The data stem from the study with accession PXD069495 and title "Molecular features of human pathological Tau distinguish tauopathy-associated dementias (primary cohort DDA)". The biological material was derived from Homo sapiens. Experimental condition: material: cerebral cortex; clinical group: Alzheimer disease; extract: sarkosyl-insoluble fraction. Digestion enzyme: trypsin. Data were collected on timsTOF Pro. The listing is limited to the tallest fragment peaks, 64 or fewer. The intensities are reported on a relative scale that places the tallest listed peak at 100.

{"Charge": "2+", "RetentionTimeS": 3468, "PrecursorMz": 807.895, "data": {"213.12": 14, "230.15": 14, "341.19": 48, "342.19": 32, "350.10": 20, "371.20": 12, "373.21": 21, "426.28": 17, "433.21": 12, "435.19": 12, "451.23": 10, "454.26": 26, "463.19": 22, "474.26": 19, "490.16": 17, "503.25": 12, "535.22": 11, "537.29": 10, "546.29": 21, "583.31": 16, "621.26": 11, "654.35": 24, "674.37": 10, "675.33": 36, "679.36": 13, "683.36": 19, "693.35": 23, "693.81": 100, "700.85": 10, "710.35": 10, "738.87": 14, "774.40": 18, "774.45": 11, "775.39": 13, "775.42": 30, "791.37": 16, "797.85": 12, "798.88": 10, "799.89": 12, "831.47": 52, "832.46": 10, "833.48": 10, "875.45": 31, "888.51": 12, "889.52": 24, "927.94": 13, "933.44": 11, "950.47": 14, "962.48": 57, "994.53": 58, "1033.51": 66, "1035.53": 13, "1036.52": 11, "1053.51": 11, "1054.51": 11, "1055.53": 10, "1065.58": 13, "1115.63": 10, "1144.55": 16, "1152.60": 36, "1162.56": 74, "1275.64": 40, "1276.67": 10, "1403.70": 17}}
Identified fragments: 774.45 y(7); 831.47 y(8); 994.53 y(9); 1065.58 y(10); 1152.60 y(11); 350.10 b(3); 463.19 b(4); 621.26 b(6); 435.19 a(4); 798.88 precursor-H2O 2+
Proposed sequence: M[+15.9949]SDLSAYGSSIQALR - 90%
Chemical formula: C67H111N19O25S | Protein: Spectrin alpha chain, non-erythrocytic 1 (SPTAN1, Q13813) | Location: 936-950 | Measured neutral mass: 1613.775 Da | Order not shown by the fragments: M1-D3, S9-R15